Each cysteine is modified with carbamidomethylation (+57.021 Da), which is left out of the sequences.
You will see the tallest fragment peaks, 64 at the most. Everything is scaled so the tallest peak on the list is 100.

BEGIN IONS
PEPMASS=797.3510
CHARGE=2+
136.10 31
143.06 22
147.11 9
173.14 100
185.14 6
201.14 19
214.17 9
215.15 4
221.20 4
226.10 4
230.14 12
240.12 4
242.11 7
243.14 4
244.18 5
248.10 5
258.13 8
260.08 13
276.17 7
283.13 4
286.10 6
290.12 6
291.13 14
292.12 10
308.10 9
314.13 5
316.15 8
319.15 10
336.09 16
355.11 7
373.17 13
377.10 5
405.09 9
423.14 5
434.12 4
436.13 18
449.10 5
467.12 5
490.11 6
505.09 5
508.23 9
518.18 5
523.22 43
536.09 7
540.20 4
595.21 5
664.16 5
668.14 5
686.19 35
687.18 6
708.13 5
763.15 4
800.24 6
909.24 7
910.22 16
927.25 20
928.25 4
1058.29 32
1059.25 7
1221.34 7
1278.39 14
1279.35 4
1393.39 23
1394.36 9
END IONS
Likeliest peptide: SIDGYMQLYSCEK
How sure: 99%
Mods: only the fixed ones; Formula: C68H104N16O24S2; Share of listed intensity explained: 66%; Backbone bonds with an ion: 10 of 12; Measured neutral mass: 1592.687 Da; Order not shown by the fragments: S1-I2, Q7-L8
Ions assigned: [(147.11, "y1 +K"), (276.17, "y2 +E"), (436.13, "y3 +C"), (523.22, "y4 +S"), (686.19, "y5 +Y"), (927.25, "y7 +QL"), (1058.29, "y8 +M"), (1221.34, "y9 +Y"), (1278.39, "y10 +G"), (1393.39, "y11 +D"), (201.14, "b2 +SI"), (316.15, "b3 +D"), (373.17, "b4 +G"), (536.09, "b5 +Y"), (258.13, "y2-H2O"), (505.09, "y4-H2O"), (668.14, "y5-H2O"), (909.24, "y7-H2O"), (910.22, "y7-NH3"), (355.11, "b4-H2O"), (518.18, "b5-H2O"), (173.14, "a2"), (508.23, "a5"), (136.10, "immonium Y"), (687.18, "y5 M+1"), (928.25, "y7 M+1"), (1059.25, "y8 M+1"), (1279.35, "y10 M+1"), (1394.36, "y11 M+1")]

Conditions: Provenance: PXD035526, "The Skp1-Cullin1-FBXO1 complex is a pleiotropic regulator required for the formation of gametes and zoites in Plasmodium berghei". Sample: Plasmodium berghei anka. Experimental condition: strain: ANKA; extract: anti-HA co-immunoprecipitation. Expect fragment mass errors of up to 0.5 m/z.